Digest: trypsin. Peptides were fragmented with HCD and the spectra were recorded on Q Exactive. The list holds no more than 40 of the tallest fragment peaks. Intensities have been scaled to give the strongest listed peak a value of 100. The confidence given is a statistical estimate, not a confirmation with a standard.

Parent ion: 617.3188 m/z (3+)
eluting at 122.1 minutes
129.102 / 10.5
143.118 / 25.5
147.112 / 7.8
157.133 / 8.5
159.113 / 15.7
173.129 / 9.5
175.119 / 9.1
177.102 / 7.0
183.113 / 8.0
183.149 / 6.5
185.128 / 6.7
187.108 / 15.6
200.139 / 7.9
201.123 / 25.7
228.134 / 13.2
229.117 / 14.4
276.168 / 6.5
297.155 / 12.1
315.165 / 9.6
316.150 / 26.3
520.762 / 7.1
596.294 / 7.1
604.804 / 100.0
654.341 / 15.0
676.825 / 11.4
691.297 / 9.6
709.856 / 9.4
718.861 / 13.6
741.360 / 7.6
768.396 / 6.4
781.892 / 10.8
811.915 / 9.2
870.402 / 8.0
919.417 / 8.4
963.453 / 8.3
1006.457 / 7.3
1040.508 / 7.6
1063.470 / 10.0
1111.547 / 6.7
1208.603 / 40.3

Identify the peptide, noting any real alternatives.
GGISVEVPAGLEHNQSQK [99%]

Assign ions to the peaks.
y1-H2O at 129.10; y1 at 147.11; internal SV-CO at 159.11; internal IS-CO at 173.13; internal IS-H2O at 183.11; internal SV at 187.11; a3 at 200.14; internal IS at 201.12; b3 at 228.13; internal VE at 229.12; b4-H2O at 297.16; b4 at 315.17; internal SVE at 316.15; y9²⁺ at 520.76; y11-NH3²⁺ at 596.29; y11²⁺ at 604.80; y12²⁺ at 654.34; y13-H2O²⁺ at 709.86; y13²⁺ at 718.86; y6 at 741.36; y14²⁺ at 768.40; y15²⁺ at 811.92; y7 at 870.40; y9 at 1040.51; y10 at 1111.55; y11 at 1208.60